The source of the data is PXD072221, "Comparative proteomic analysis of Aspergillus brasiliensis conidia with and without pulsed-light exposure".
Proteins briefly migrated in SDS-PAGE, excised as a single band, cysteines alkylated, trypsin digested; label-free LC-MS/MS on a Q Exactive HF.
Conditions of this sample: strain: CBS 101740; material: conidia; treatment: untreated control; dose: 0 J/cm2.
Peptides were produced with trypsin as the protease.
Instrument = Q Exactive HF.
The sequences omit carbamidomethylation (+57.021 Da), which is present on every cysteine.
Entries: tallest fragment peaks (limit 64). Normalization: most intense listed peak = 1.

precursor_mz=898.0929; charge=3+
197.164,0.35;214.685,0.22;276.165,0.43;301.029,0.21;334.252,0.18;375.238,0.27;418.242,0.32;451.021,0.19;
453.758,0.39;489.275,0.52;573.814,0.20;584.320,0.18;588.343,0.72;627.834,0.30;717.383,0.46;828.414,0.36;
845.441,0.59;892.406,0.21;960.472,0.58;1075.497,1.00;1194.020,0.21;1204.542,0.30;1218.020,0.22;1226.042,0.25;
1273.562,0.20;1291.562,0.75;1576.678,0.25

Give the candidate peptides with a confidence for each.
KILQQSHAFNSM(ox)SEDDQEVNVTR [99%]

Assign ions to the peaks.
276.165: y2; 375.238: y3; 489.275: y4; 588.343: y5; 717.383: y6; 845.441: y7; 960.472: y8; 1075.497: y9; 1204.542: y10; 1291.562: y11; 1226.042: y21 2+; 418.242: b7 2+; 453.758: b8 2+; 584.320: b10 2+; 627.834: b11 2+; 828.414: y7-NH3; 1273.562: y11-H2O; 892.406: precursor-NH3 3+